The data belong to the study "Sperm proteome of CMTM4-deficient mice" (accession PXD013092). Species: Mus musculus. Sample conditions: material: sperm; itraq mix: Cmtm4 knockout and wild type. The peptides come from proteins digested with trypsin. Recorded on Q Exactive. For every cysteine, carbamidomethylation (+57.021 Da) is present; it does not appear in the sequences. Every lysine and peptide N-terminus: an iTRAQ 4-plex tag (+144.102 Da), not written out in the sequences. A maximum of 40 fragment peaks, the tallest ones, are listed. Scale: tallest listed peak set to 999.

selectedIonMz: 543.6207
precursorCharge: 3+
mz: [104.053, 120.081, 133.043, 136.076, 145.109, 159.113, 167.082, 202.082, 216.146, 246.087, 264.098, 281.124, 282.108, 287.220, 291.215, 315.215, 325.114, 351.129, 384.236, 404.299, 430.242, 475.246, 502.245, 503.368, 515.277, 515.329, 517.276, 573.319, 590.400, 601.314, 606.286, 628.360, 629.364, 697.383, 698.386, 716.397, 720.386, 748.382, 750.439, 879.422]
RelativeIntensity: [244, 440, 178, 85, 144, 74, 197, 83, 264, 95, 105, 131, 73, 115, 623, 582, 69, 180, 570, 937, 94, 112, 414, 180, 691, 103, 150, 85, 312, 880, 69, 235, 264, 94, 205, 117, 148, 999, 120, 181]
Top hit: PMEVFMCSVLK (almost certain, 99%)
PTMs: only the fixed ones; Mass error: +1.4 ppm; Bonds covered: 8 of 10; Observed mass: 1627.840 Da
Peak identities: 104.053: imm M | 120.081: imm F | 133.043: imm C(cam) | 145.109: tag ion | 291.215: y1 | 404.299: y2 | 502.245: b3 | 503.368: y3 | 573.319: a4 | 590.400: y4 | 601.314: b4 | 720.386: a5 | 748.382: b5 | 879.422: b6